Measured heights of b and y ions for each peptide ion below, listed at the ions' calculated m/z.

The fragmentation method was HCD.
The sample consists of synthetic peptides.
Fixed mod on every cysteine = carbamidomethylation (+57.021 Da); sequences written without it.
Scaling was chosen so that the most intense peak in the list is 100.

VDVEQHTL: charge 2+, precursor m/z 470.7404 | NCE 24
Mz:132.102 | h:2 | id:y1; Mz:215.103 | h:88 | id:b2; Mz:233.150 | h:5 | id:y2
Mz:314.171 | h:16 | id:b3; Mz:363.693 | h:30 | id:y6^2; Mz:370.208 | h:14 | id:y3
Mz:405.193 | h:7 | id:b7^2; Mz:421.206 | h:3 | id:y7^2; Mz:443.214 | h:6 | id:b4
Mz:498.267 | h:21 | id:y4; Mz:571.272 | h:2 | id:b5; Mz:627.310 | h:53 | id:y5
Mz:726.378 | h:100 | id:y6; Mz:809.379 | h:2 | id:b7; Mz:841.405 | h:71 | id:y7

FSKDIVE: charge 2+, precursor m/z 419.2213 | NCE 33
Mz:148.060 | h:100 | id:y1; Mz:235.108 | h:4 | id:b2; Mz:247.129 | h:10 | id:y2
Mz:363.203 | h:6 | id:b3; Mz:478.230 | h:57 | id:b4; Mz:591.314 | h:49 | id:b5
Mz:603.335 | h:5 | id:y5; Mz:690.367 | h:16 | id:y6

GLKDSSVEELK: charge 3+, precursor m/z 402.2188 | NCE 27
Mz:147.113 | h:20 | id:y1; Mz:171.113 | h:6 | id:b2; Mz:260.197 | h:28 | id:y2
Mz:294.653 | h:2 | id:b6^2; Mz:299.208 | h:1 | id:b3; Mz:309.179 | h:5 | id:y5^2
Mz:389.239 | h:12 | id:y3; Mz:396.211 | h:3 | id:y7^2; Mz:414.235 | h:6 | id:b4
Mz:501.267 | h:16 | id:b5; Mz:517.772 | h:13 | id:y9^2; Mz:518.282 | h:100 | id:y4
Mz:588.299 | h:47 | id:b6; Mz:617.350 | h:26 | id:y5; Mz:687.367 | h:5 | id:b7
Mz:704.383 | h:7 | id:y6; Mz:791.415 | h:2 | id:y7; Mz:906.441 | h:3 | id:y8

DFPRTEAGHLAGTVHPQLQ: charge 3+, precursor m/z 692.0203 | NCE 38
Mz:147.076 | h:63 | id:y1; Mz:260.160 | h:18 | id:y2; Mz:263.103 | h:5 | id:b2
Mz:485.272 | h:37 | id:y4; Mz:506.236 | h:63 | id:b9^2; Mz:562.778 | h:25 | id:b10^2
Mz:598.296 | h:13 | id:b11^2; Mz:617.304 | h:3 | id:b5; Mz:622.331 | h:8 | id:y5
Mz:626.807 | h:13 | id:b12^2; Mz:629.339 | h:7 | id:y12^2; Mz:677.331 | h:9 | id:b13^2
Mz:726.865 | h:4 | id:b14^2; Mz:746.347 | h:9 | id:b6; Mz:795.395 | h:7 | id:b15^2
Mz:817.384 | h:10 | id:b7; Mz:874.405 | h:100 | id:b8; Mz:879.468 | h:8 | id:y8
Mz:950.505 | h:12 | id:y9; Mz:1011.464 | h:18 | id:b9

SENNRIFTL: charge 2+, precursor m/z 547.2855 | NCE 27
Mz:132.102 | h:23 | id:y1; Mz:217.082 | h:31 | id:b2; Mz:233.150 | h:75 | id:y2
Mz:301.138 | h:3 | id:b5^2; Mz:331.125 | h:2 | id:b3; Mz:357.680 | h:6 | id:b6^2
Mz:380.218 | h:6 | id:y3; Mz:431.214 | h:7 | id:b7^2; Mz:481.738 | h:12 | id:b8^2
Mz:601.269 | h:28 | id:b5; Mz:649.403 | h:6 | id:y5; Mz:714.353 | h:48 | id:b6
Mz:763.446 | h:12 | id:y6; Mz:861.421 | h:100 | id:b7; Mz:877.489 | h:69 | id:y7
Mz:962.469 | h:28 | id:b8; Mz:1006.532 | h:1 | id:y8

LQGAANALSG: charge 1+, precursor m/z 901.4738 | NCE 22
Mz:242.150 | h:3 | id:b2; Mz:299.171 | h:7 | id:b3; Mz:370.208 | h:11 | id:b4
Mz:441.246 | h:17 | id:b5; Mz:461.235 | h:9 | id:y5; Mz:532.273 | h:11 | id:y6
Mz:555.289 | h:24 | id:b6; Mz:603.310 | h:3 | id:y7; Mz:626.326 | h:71 | id:b7
Mz:660.331 | h:35 | id:y8; Mz:739.410 | h:100 | id:b8; Mz:788.390 | h:5 | id:y9
Mz:826.442 | h:42 | id:b9